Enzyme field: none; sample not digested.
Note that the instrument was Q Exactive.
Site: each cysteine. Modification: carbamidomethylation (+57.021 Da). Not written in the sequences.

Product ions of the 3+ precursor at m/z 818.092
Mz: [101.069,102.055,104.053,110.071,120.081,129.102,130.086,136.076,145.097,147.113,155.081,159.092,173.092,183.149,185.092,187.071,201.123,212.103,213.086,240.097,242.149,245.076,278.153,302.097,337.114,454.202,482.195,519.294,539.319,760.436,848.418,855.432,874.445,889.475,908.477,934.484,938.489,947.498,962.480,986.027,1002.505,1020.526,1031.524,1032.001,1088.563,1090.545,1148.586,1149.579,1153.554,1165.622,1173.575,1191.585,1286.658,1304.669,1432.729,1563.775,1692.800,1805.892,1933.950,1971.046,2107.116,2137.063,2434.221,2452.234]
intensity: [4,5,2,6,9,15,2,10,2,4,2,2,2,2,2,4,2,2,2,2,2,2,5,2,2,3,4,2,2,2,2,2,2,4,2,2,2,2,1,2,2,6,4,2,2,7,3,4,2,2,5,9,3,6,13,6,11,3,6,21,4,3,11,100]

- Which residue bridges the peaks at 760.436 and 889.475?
  The spacing comes out at 129.039. That corresponds to glutamate (E), residue mass 129.043.

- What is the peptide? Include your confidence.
  TAGDHPGRAVQTLQMELQQIMK (good, 90%)

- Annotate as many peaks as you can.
  101.069: immonium Q | 102.055: immonium E | 104.053: immonium M | 110.071: immonium H | 129.102: y_1-H2O | 130.086: y_1-NH3 | 145.097: a_2 | 147.113: y_1 | 155.081: b_2-H2O | 173.092: b_2 | 212.103: b_3-H2O | 242.149: internal LQ | 278.153: y_2 | 454.202: a_5 | 482.195: b_5 | 519.294: y_4 | 760.436: y_6 | 889.475: y_7 | 934.484: a_10 | 962.480: b_10 | 986.027: y_17(2+) | 1002.505: y_8-H2O | 1020.526: y_8 | 1031.524: b_19(2+) | 1090.545: b_11 | 1148.586: y_9 | 1149.579: y_9 isotope | 1153.554: b_21(2+) | 1173.575: b_12-H2O | 1191.585: b_12 | 1286.658: b_13-H2O | 1304.669: b_13 | 1432.729: b_14 | 1563.775: b_15 | 1692.800: b_16 | 1805.892: b_17 | 1933.950: b_18 | 1971.046: y_17 | 2452.234: parent